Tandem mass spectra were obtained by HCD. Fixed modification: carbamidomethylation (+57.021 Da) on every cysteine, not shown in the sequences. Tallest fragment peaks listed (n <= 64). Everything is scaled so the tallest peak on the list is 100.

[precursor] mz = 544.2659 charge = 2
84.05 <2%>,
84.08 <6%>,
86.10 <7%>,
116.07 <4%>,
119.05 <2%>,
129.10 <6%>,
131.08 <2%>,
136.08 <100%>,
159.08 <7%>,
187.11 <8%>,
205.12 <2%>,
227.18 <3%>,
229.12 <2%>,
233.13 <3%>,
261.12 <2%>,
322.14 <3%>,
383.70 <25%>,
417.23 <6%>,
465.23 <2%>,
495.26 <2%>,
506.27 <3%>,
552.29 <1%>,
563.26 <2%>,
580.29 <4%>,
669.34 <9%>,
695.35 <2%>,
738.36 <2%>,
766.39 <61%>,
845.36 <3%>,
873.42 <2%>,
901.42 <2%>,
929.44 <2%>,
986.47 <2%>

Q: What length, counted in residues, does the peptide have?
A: A total of 9 residues.

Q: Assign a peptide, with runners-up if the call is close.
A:
  TGYPYRYPA 0.99

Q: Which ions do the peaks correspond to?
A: 131.08: a2, 136.08: Y immonium, 159.08: b2, 187.11: y2, 233.13: int. YP-CO, 261.12: int. YP, 322.14: b3, 383.70: y6^2+, 417.23: int. PYR, 465.23: y7^2+, 506.27: y4, 580.29: int. YPYR, 669.34: y5, 738.36: b6, 766.39: y6, 873.42: a7, 901.42: b7, 929.44: y7, 986.47: y8

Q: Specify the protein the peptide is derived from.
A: Alpha-adducin (ADD1, P35611), residues 391 to 399.

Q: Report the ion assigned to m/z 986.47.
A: The ion observed at m/z 986.47 is y8. It represents the last 8 residues (GYPYRYPA), charge 1+.

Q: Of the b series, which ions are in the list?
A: b2, b3, b6 and b7.

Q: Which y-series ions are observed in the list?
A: y2, y4, y5, y6, y7 and y8.